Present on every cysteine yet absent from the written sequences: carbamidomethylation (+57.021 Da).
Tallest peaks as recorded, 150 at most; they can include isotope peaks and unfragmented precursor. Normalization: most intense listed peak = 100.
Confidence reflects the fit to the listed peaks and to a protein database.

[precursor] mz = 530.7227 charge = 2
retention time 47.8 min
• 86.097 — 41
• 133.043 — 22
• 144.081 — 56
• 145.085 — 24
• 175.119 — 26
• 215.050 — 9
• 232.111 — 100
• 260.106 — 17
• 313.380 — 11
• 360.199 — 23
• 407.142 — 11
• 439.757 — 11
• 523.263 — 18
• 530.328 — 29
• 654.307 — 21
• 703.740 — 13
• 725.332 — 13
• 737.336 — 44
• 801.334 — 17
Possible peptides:
* CVM(+15.99)MYGGAR, 0.99
Mods: oxidation on M3; Monoisotopic mass: 1059.4300 Da; Protein: 30s ribosomal protein S17-like protein (LtaPh_3538600, A0A640KTH7); Residues: 22-30; Taxon: Leishmania tarentolae; Observed mass: 1059.431 Da; Stretches of unproven order: C1-V2, G6-A8
Peak identities: 133.043 a1, 175.119 y1, 232.111 a2, 260.106 b2, 360.199 y4, 407.142 b3, 523.263 y5, 654.307 y6, 737.336 y7-CH4SO, 801.334 y7

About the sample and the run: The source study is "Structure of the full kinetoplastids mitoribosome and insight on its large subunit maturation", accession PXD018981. Species listed for the study: Leishmania tarentolae and Trypanosoma cruzi cruzi. The sample was digested using trypsin. Instrument for these spectra: Q Exactive.